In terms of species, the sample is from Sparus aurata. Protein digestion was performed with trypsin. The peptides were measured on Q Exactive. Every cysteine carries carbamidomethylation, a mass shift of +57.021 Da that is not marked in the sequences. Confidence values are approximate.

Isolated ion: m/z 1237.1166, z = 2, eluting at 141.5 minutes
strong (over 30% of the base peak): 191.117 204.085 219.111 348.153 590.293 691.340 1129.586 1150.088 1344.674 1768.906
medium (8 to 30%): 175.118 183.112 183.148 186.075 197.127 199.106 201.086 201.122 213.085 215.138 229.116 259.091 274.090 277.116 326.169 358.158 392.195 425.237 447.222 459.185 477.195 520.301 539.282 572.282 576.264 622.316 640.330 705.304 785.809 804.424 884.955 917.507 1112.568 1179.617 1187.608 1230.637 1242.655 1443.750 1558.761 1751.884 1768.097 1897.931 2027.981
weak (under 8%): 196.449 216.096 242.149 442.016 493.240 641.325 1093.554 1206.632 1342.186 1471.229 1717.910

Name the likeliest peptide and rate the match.
AFEVEEPLDVNTPDLLTPTGGMK, probability 0.99

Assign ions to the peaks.
392.20 = y4; 493.24 = y5 +T; 590.29 = y6 +P; 691.34 = y7 +T; 804.42 = y8 +L; 917.51 = y9 +L; 1129.59 = y11 +PD; 1230.64 = y12 +T; 1344.67 = y13 +N; 1443.75 = y14 +V; 1558.76 = y15 +D; 1768.91 = y17 +PL; 884.96 = y17++; 1897.93 = y18 +E; 219.11 = b2 +AF; 348.15 = b3 +E; 447.22 = b4 +V; 576.26 = b5 +E; 705.30 = b6 +E; 572.28 = y6-H2O; 1112.57 = y11-NH3; 1751.88 = y17-NH3; 191.12 = a2; 197.13 = LT-H2O internal; 199.11 = TP internal; 201.12 = EV-CO internal; 213.09 = PD internal; 215.14 = LT internal; 216.10 = NT internal; 229.12 = EV internal; 259.09 = EE internal; 277.12 = FE internal; 326.17 = PLD internal; 358.16 = EVE internal; 425.24 = PLDV internal; 539.28 = PLDVN internal; 640.33 = PLDVNT internal

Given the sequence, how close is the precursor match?
Since the calculated m/z is 1237.1120, the error works out to +3.7 ppm.